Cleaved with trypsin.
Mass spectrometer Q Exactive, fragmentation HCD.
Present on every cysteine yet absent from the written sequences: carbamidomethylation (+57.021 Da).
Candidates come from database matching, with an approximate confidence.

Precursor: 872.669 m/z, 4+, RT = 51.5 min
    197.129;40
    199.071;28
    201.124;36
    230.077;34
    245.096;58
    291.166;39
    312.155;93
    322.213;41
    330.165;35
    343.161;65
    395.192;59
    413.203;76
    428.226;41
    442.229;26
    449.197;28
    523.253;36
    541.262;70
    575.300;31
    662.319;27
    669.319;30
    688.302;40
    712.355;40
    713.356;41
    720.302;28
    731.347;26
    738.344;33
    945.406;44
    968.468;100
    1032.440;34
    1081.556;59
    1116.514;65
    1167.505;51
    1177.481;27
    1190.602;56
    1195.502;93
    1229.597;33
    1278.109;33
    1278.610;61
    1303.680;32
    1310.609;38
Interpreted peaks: 197.129 b2, 201.124 int(SI), 245.096 int(PM[Oxidation]), 291.166 y3, 312.155 b3, 395.192 b4-H2O, 413.203 b4, 428.226 y4, 523.253 b5-H2O, 541.262 b5, 575.300 y5, 669.319 b6, 712.355 y6, 738.344 b7-H2O, 968.468 y9, 1081.556 y10
First choice: [Delta:H(2)C(2)]-LGDTQQSIPGNEERFDSYPM[Oxidation]VLGAQHFHSGK (confidence 30%); else [Delta:H(2)C(2)]-LGDTQQSIP[Oxidation]GNEERFDSYPMVLGAQHFHSGK (confidence 10%)